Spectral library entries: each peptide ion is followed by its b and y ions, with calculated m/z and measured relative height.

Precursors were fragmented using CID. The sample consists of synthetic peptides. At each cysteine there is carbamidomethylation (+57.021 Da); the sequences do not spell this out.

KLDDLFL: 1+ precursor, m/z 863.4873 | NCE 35
357.2133	17	b3
472.2402	33	b4
585.3243	46	b5
732.3926	100	b6
735.3923	2	y6

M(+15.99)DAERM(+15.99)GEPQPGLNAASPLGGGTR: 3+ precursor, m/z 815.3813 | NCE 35
263.0696	2	b2
329.1876	1	y7^2
334.1067	1	b3
372.7036	2	y8^2
383.6465	1	b6^2
390.2096	2	y4
408.2221	1	y9^2
447.2310	5	y5
476.6786	3	b8^2
500.7621	2	y11^2
525.2050	3	b9^2
557.3042	4	y12^2
560.3151	2	y6
585.8149	1	y13^2
589.2343	29	b10^2
619.2504	3	b5
634.3413	100	y14^2
637.7606	2	b11^2
657.3679	38	y7
666.2714	8	b12^2
698.3706	3	y15^2
722.8134	50	b13^2
744.3999	41	y8
746.8970	61	y16^2
766.2858	4	b6
779.8348	19	b14^2
839.9290	2	y18^2
850.8720	31	b16^2
886.4741	24	y10
894.3880	31	b17^2
913.4467	2	y19^2
942.9144	2	b18^2
952.3499	45	b8
991.4973	2	y20^2
999.4564	7	b19^2
1000.5170	33	y11
1027.9672	2	b20^2
1049.4027	2	b9
1056.0186	3	y21^2
1056.4779	5	b21^2
1084.9886	2	b22^2
1091.5371	4	y22^2
1113.6011	7	y12
1135.5125	2	b23^2
1149.0505	2	y23^2
1170.6226	2	y13
1177.4612	48	b10
1267.6753	19	y14
1444.6195	1	b13

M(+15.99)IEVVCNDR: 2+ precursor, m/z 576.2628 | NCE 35
261.1267	26	b2
290.1459	4	y2
390.1693	50	b3
404.1888	13	y3
489.2378	50	b4
564.2195	72	y4
588.3062	13	b5
663.2879	85	y5
748.3368	7	b6
762.3563	63	y6
891.3989	100	y7
977.4067	2	b8

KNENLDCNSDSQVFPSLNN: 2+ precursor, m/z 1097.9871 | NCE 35
360.1878	1	y3
544.2725	71	y5
599.3148	4	b5
691.3409	62	y6
714.3417	7	b6
790.4094	6	y7
874.3723	5	b7
874.8809	2	b15^2
918.4680	6	y8
974.9389	13	b17^2
988.4153	6	b8
1005.5000	5	y9
1031.9603	13	b18^2
1075.4473	5	b9
1190.4742	10	b10
1207.5590	3	y11
1277.5062	4	b11
1321.6019	2	y12
1405.5648	11	b12
1481.6326	4	y13
1504.6333	69	b13
1596.6594	3	y14
1651.7017	100	b14
1835.7865	1	b16

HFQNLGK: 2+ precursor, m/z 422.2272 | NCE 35
147.1128	10	y1
204.1343	12	y2
216.1343	2	y4^2
285.1346	28	b2
317.2183	6	y3
320.6637	1	b5^2
349.1745	3	b6^2
353.6978	2	y6^2
413.1932	100	b3
431.2613	6	y4
527.2361	14	b4
559.3198	28	y5
640.3202	21	b5
697.3416	23	b6
706.3882	63	y6

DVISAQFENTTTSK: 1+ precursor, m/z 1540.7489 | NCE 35
486.2558	2	b5
537.2878	16	y5
614.3144	11	b6
651.3308	54	y6
761.3828	28	b7
780.3734	39	y7
890.4254	19	b8
927.4418	76	y8
1004.4683	13	b9
1055.5004	31	y9
1105.5160	43	b10
1126.5375	47	y10
1206.5637	5	b11
1213.5696	81	y11
1307.6113	4	b12
1326.6536	48	y12
1394.6434	6	b13
1425.7220	100	y13

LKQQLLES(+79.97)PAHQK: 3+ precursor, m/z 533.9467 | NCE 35
185.6261	2	b3^2
206.6188	2	y3^2
242.1863	23	b2
249.6554	2	b4^2
275.1714	9	y2
290.6637	27	y5^2
306.1974	4	b5^2
362.7394	7	b6^2
370.2449	12	b3
374.1629	14	y6^2
412.2303	8	y3
427.2607	7	b7^2
438.6842	8	y7^2
483.2674	13	y4
495.2262	100	y8^2
498.3035	18	b4
510.7599	11	b8^2
551.7682	9	y9^2
559.2863	2	b9^2
580.3202	23	y5
594.8049	11	b10^2
611.3875	15	b5
615.7975	6	y10^2
663.3343	23	b11^2
679.8268	15	y11^2
724.4716	13	b6
727.3636	15	b12^2
743.8743	12	y12^2
747.3185	15	y6
853.5142	9	b7
876.3611	10	y7
989.4452	3	y8
1102.5293	1	y9